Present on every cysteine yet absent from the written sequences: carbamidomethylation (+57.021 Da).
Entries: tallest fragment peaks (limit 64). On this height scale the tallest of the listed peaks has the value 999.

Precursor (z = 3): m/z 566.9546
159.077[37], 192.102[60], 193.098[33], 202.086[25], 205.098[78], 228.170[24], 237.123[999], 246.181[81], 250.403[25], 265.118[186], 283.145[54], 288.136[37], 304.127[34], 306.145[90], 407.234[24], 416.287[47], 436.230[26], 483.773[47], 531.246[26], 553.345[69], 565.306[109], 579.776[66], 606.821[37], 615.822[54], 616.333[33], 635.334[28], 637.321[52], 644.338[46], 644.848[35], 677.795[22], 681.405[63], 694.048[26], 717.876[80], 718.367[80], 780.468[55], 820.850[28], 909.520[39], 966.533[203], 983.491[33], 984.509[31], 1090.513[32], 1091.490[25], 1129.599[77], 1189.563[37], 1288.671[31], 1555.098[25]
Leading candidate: TYFGTYGEVQHAVVK
Conf.: near certain, 99%
Modified residues: none | Theoretical neutral mass: 1697.8413 Da | Precursor error: +0.4 ppm | Share of listed intensity explained: 76% | Observed mass: 1697.842 Da
Peak annotations:
159.08: internal GT
205.10: internal FG
228.17: y2-H2O
237.12: a2
246.18: y2
265.12: b2
288.14: internal FGT-H2O
306.15: internal FGT
416.29: y4
436.23: internal VQHA
483.77: y9^2
553.35: y5
565.31: y10^2
606.82: y11-H2O^2
615.82: y11^2
635.33: y12-H2O^2
644.34: y12^2
677.80: b12^2
681.41: y6
717.88: y13^2
780.47: y7
909.52: y8
966.53: y9
1129.60: y10

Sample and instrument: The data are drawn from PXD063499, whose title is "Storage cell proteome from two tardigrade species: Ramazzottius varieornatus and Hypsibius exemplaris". Species in the dataset: Ramazzottius varieornatus and Hypsibius exemplaris. Recorded for this sample: material: storage cells; treatment: starved 48 h. Enzyme used for proteolysis: trypsin. The measurements used Orbitrap Exploris 480 as the mass spectrometer and HCD for fragmentation.